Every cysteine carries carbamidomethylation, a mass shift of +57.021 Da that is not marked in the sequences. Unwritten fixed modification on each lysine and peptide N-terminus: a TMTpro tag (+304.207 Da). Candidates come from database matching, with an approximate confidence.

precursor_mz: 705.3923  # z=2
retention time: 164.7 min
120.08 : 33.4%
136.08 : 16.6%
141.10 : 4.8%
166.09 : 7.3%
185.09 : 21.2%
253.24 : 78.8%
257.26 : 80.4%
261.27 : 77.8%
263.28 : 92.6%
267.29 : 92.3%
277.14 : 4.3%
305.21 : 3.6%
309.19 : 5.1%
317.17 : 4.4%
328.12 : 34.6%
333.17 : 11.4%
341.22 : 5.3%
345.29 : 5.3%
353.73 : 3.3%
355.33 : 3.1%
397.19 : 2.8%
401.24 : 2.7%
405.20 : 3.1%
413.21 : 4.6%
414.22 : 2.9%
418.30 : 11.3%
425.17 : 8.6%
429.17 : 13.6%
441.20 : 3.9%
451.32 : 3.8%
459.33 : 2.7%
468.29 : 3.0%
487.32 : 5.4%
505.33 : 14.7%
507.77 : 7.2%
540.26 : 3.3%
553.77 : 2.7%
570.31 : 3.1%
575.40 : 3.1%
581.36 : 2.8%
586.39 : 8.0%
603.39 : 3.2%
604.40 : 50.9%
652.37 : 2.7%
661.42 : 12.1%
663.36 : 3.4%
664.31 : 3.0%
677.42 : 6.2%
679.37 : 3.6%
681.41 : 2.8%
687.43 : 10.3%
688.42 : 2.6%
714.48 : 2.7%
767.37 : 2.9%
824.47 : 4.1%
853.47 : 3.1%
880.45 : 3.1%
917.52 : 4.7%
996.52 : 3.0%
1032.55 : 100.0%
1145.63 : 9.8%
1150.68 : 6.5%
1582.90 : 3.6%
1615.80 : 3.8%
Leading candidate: LSVTPDDLVF
Match probability: 99%
PTMs: only the fixed ones
Precursor mass error: -5.2 ppm
Intensity explained: 28%
Order not fixed by the main ion series: T4-D6
Peak assignments: 120.08 -> immonium F | 166.09 -> y1 | 305.21 -> tag ion | 418.30 -> b1 | 441.20 -> PDDL internal | 487.32 -> b2-H2O | 505.33 -> b2 | 540.26 -> PDDLV internal | 586.39 -> b3-H2O | 604.40 -> b3 | 687.43 -> b4-H2O | 917.52 -> b6 | 1032.55 -> b7 | 1145.63 -> b8

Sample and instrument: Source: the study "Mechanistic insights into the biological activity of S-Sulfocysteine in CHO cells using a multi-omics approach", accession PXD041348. Organism: Cricetulus griseus. The digestion used trypsin. Analysis was carried out on timsTOF Pro.